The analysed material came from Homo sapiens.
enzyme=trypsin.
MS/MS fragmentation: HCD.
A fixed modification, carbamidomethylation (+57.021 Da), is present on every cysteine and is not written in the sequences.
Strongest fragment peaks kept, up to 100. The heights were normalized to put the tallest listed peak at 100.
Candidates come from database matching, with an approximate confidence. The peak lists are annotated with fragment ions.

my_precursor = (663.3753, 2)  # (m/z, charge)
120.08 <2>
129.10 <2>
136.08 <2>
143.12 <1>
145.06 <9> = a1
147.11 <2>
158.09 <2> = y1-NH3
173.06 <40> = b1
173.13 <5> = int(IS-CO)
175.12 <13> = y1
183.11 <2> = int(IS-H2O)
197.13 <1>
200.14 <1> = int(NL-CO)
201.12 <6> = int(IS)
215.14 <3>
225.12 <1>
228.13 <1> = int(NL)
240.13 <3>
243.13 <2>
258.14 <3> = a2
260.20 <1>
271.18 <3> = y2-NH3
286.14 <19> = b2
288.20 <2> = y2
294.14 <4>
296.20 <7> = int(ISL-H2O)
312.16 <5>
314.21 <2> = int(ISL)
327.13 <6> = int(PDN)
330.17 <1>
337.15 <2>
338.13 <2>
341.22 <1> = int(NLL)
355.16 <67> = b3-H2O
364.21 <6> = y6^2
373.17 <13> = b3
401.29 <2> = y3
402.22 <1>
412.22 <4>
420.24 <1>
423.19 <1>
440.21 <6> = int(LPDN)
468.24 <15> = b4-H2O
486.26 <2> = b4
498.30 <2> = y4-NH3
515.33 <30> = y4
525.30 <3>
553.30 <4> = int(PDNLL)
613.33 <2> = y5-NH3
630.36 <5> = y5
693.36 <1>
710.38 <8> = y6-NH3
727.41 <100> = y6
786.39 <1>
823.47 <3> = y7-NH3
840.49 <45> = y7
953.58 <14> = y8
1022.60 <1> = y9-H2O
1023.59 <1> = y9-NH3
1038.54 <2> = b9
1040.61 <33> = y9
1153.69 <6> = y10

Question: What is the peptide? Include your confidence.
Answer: [Carbamyl]-EISLLPDNLLR, 99%

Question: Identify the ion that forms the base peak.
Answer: It is y6 at m/z 727.41: the last 6 residues (PDNLLR), charge 1+.

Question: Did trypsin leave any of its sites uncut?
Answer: There are none.

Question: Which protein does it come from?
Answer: [Pyruvate dehydrogenase (acetyl-transferring)] kinase isozyme 1, mitochondrial (PDK1, Q15118), residues 93 to 103.